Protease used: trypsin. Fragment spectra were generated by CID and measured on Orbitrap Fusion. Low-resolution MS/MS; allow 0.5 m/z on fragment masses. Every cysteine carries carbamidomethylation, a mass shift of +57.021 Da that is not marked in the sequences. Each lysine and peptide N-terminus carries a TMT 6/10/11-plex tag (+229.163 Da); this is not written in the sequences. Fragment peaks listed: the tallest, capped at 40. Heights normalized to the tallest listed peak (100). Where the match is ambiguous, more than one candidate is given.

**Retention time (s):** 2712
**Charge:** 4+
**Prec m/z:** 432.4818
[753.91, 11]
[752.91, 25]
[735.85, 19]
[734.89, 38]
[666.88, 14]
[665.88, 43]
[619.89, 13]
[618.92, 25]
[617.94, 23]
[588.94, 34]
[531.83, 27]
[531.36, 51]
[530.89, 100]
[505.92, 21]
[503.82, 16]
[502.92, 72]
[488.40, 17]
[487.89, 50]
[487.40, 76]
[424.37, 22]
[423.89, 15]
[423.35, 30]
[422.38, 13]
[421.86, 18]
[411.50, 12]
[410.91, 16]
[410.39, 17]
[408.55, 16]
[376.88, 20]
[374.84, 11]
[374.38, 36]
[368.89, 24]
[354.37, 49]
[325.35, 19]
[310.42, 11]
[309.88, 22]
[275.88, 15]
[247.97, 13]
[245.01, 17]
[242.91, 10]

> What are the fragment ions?
368.89 -> y3 +HGR | 505.92 -> y4 +H | 618.92 -> y5 +I | 309.88 -> y5++ | 374.38 -> y6++ +E | 487.40 -> y8++ +IL | 325.35 -> y8+++ | 530.89 -> y9++ +S | 354.37 -> y9+++ | 502.92 -> b3 +GTD | 665.88 -> b4 +Y | 752.91 -> b5 +S | 503.82 -> b3 isotope | 619.89 -> y5 isotope | 666.88 -> b4 isotope | 753.91 -> b5 isotope

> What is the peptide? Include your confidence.
GTDYSILEIHHGR
Posterior probability: 90%